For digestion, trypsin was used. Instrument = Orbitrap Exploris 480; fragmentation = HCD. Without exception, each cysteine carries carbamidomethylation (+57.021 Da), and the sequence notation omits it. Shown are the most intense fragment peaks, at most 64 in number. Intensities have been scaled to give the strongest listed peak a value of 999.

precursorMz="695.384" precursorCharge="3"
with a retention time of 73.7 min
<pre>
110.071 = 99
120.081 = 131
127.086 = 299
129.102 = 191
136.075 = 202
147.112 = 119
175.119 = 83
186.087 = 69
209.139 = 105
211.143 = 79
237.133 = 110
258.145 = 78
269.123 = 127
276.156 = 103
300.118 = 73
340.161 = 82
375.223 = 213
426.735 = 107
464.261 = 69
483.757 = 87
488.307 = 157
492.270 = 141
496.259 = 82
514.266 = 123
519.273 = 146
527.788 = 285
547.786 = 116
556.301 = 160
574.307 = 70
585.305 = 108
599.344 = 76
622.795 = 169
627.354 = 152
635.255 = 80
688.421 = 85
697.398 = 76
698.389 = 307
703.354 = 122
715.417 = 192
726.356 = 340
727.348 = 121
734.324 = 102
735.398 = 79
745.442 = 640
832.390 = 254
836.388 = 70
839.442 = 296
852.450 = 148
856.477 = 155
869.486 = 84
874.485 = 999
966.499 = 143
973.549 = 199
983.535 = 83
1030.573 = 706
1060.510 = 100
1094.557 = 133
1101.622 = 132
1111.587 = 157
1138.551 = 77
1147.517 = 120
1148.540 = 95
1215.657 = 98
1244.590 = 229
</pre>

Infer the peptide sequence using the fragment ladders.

The neutral mass is 2083.130 Da for the 3+ precursor at m/z 695.384.

Reading the y ions from the C-terminus, with water plus a proton (19.018) as the start:
y1 147.112: +128.094 = K
y2 276.156: +129.044 = E
y3 375.223: +99.067 = V
y4 488.307: +113.084 = L/I
y6 688.421: +200.114 = perhaps L/I + S, or T + V (order unknown)
y7 745.442: +57.021 = G
y8 874.485: +129.043 = E
y9 973.549: +99.064 = V
y10 1030.573: +57.024 = G
y11 1101.622: +71.049 = A
y12 1215.657: +114.035 = N
The whole peptide (MH+) lies 868.48 above the last y ion, matching residues not identified by this step

Series: b; read from: N-terminus; start: a proton (1.007):
b2 211.143: +210.136 = perhaps L/I + P (order unknown)
b 514.266: +303.123 = perhaps M(+15.99) + R (order unknown)
b 627.354: +113.088 = L/I
b 698.389: +71.035 = A
b 869.486: +171.097 = K(+43.01)
b 983.535: +114.049 = N
b 1111.587: +128.052 = perhaps Q, or A + G (order unknown)

Combined: [210.136 Da][303.123 Da]LAK[Carbamyl]NAGVEG[200.114 Da]LVEK. These steps give only the mass of each gap. Mass does not tell L from I, so L stands for either.

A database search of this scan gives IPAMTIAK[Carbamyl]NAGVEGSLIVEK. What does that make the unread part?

Gap 210.136 -> IP (210.137)
Gap 303.123 -> AMT (303.125)
Gap 200.114 -> SL (200.116)
The whole peptide comes to 2083.135 Da, against 2083.130 measured.

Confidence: 0.90
What each peak is: 147.112 -> y1; 276.156 -> y2; 375.223 -> y3; 488.307 -> y4; 688.421 -> y6; 745.442 -> y7; 874.485 -> y8; 973.549 -> y9; 1030.573 -> y10; 1101.622 -> y11; 1215.657 -> y12; 211.143 -> b2; 514.266 -> b5; 627.354 -> b6; 698.389 -> b7; 869.486 -> b8; 983.535 -> b9; 492.270 -> b9++; 527.788 -> b10++; 1111.587 -> b11; 556.301 -> b11++; 129.102 -> y1-H2O; 258.145 -> y2-H2O; 856.477 -> y8-H2O; 496.259 -> b5-H2O; 852.450 -> b8-NH3; 426.735 -> b8-NH3++; 966.499 -> b9-NH3; 483.757 -> b9-NH3++; 519.273 -> b10-NH3++; 1094.557 -> b11-NH3; 547.786 -> b11-NH3++; 186.087 -> internal-NA; 585.305 -> internal-PAMTIA